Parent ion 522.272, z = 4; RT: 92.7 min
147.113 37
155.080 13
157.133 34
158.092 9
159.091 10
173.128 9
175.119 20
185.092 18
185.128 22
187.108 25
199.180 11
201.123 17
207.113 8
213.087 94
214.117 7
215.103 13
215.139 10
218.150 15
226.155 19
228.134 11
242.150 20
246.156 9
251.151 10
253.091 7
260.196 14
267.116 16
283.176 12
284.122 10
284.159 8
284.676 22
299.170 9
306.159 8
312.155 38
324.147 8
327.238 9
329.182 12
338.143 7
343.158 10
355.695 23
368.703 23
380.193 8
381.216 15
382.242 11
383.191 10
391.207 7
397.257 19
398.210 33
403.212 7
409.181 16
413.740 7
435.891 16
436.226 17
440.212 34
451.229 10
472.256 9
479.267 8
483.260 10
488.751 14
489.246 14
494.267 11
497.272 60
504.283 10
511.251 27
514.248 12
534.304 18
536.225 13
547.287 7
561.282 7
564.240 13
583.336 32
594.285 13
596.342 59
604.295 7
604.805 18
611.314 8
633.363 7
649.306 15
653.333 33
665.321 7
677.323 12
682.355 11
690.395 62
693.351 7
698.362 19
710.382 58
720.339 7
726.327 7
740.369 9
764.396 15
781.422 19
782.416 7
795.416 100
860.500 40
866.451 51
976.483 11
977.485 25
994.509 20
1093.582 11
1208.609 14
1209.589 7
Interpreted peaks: y1 +K 147.113 | y2 +L 260.196 | y3 +H 397.257 | y4 +W 583.336 | y5 +D 698.362 | y6 +P 795.416 | y6++ 398.210 | y7 +A 866.451 | y8 +Q 994.509 | y9 +V 1093.582 | y9++ 547.287 | y10 +D 1208.609 | y10++ 604.805 | y11++ +P 653.333 | y11+++ 435.891 | b2 +GP 155.080 | b3 +K 283.176 | b4 +V 382.242 | b5 +D 497.272 | b6 +V 596.342 | b7 +N 710.382 | b7++ 355.695 | b8 +A 781.422 | y8-NH3 977.485 | y8-H2O++ 488.751 | y8-NH3++ 489.246 | b5-H2O 479.267 | b7-NH3 693.351 | b8-NH3 764.396 | b10-NH3 976.483 | internal PD-CO 185.092 | internal VD-CO 187.108 | internal PD 213.087 | internal VN 214.117 | internal VD 215.103 | internal PK 226.155 | internal VQ 228.134 | internal HL 251.151 | internal APD 284.122 | internal VQA 299.170 | internal PDV 312.155 | internal WH 324.147 | internal APDV 383.191 | internal PDVQ 440.212 | internal PDVQA 511.251 | internal PDWH 536.225 | internal PDWHL 649.306 | imm W 159.091 | y11+++ M+1 436.226
Matches:
1. GPKVDVNAPDVQAPDWHLK [firm, 99%]
Modified residues: none
Elemental formula: C94H144N26O28
Theoretical neutral mass: 2085.0643 Da
Backbone bonds with an ion: 17 of 18
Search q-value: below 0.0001
Protein: Neuroblast differentiation-associated protein AHNAK (AHNAK, Q09666)
Residues: 2491-2509
Species: Homo sapiens
Neutral mass: 2085.059 Da

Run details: Species in the dataset: Homo sapiens and Mus musculus. Protease for the digest: trypsin. Acquisition was done on Q Exactive.